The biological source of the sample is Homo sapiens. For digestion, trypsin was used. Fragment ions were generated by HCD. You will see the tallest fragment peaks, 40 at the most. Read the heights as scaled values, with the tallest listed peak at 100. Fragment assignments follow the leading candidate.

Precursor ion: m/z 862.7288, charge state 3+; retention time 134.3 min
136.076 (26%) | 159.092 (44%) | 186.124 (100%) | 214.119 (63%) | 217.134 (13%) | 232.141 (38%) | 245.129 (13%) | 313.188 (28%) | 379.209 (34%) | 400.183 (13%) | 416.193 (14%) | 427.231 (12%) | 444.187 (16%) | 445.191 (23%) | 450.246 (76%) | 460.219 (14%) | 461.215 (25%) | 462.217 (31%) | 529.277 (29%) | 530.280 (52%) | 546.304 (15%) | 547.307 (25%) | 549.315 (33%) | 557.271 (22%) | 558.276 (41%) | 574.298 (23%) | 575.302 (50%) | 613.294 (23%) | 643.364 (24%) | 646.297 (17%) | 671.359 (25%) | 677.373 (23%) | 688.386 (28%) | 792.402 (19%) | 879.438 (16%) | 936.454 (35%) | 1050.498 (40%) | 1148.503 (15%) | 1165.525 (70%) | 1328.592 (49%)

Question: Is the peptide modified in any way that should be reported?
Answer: Yes. Modification(s): deamidation on N17.

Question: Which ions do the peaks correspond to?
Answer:
- 232.14: y2
- 379.21: y3
- 450.25: y4
- 549.32: y5
- 677.37: y6
- 792.40: y7
- 879.44: y8
- 936.45: y9
- 1050.50: y10
- 1165.53: y11
- 1328.59: y12
- 214.12: b2
- 313.19: b3
- 613.29: b6
- 460.22: y9-NH3²⁺
- 1148.50: y11-NH3
- 186.12: a2
- 217.13: internal PF-CO
- 245.13: internal PF
- 400.18: internal VDGQ
- 646.30: internal PFTNW
- 136.08: Y immonium
- 159.09: W immonium

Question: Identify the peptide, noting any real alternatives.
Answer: {"NVVDGQPFTNWYDNGSN(+0.98)QVAFGR": "fairly confident, 95%"}